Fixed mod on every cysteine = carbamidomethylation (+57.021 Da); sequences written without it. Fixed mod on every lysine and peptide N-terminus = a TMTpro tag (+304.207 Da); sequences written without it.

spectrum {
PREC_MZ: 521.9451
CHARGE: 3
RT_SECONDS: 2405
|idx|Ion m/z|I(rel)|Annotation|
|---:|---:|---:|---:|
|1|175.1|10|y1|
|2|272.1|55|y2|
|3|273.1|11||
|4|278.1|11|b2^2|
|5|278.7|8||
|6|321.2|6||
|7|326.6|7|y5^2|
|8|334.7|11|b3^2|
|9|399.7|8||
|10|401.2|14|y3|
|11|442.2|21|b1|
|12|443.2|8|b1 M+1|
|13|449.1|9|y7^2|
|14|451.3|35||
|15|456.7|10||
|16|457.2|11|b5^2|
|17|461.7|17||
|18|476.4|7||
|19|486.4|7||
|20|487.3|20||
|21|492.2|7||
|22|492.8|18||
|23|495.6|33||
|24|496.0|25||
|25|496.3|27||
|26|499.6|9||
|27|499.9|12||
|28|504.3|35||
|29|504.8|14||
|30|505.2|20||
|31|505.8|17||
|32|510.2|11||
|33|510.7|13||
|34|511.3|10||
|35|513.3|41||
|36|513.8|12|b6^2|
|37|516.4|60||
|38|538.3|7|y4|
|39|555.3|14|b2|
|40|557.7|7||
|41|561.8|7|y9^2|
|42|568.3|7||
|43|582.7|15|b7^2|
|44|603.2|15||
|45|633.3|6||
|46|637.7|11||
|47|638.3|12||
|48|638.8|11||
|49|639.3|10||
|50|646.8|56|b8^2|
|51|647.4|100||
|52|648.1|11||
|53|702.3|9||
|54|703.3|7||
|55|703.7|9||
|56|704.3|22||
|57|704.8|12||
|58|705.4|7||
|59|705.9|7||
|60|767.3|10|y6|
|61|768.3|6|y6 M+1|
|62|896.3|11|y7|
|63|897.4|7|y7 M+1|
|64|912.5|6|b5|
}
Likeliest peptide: HLLEDNHEPR
Posterior probability: 0.99
Modified residues: only the fixed ones; Formula: C61[13C]7H107N19[15N]2O21; Theoretical neutral mass: 1562.8126 Da; Precursor error: +0.6 ppm; Matched intensity: 29%; Bonds covered: 9 of 9; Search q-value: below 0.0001; Source protein: Putative ATP-dependent helicase (KY5_0529, A0A291Q215); Order taken from the database: none

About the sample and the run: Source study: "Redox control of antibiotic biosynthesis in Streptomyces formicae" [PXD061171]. The biological source of the sample is Streptomyces formicae. Biomass from SFM agar (5 days, cellophane) lysed in SDS, chloroform/methanol precipitation, trypsin digestion in SDC, TMT16plex labelling, pooled, high-pH reversed-phase fractionation, LC-MS/MS on Orbitrap Eclipse. Sample conditions: material: whole-cell biomass; medium: SFM agar; time: 5 days growth. The peptides come from proteins digested with trypsin. Tandem mass spectra were obtained on Orbitrap Eclipse by means of CID fragmentation. Fragment tolerance: 0.5 m/z.